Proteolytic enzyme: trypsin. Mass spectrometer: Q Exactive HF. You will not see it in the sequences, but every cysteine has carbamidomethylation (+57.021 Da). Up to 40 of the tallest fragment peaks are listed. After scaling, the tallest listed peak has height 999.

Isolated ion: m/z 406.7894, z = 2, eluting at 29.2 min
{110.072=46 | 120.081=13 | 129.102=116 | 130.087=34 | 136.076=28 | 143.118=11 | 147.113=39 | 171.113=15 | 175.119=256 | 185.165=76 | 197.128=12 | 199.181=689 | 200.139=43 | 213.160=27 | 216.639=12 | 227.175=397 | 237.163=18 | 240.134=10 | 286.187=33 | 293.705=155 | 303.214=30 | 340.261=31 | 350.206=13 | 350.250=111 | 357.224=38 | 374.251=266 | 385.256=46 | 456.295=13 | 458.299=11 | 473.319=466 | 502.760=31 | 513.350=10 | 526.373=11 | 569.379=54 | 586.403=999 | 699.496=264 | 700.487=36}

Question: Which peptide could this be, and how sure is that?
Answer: ILLVAKR - high

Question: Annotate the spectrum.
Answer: 586.403 is y5, 199.181 is a2, 473.319 is y4, 227.175 is b2, 374.251 is y3, 175.119 is y1, 293.705 is y5^2, 350.250 is y6^2, 185.165 is internal-LV-CO, 569.379 is y5-NH3, 200.139 is internal-AK, 357.224 is y3-NH3, 286.187 is y2-NH3, 340.261 is b3, 303.214 is y2, 213.160 is internal-LV, 237.163 is y4^2, 171.113 is internal-VA, 456.295 is y4-NH3, 143.118 is internal-VA-CO

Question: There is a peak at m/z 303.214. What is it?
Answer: Ion y2 is the peak at m/z 303.214: the last 2 residues (KR), charge 1+.

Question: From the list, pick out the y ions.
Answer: y1, y2, y3, y4, y5 and y6.

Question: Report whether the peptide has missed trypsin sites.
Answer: The sequence shows 1: after K6.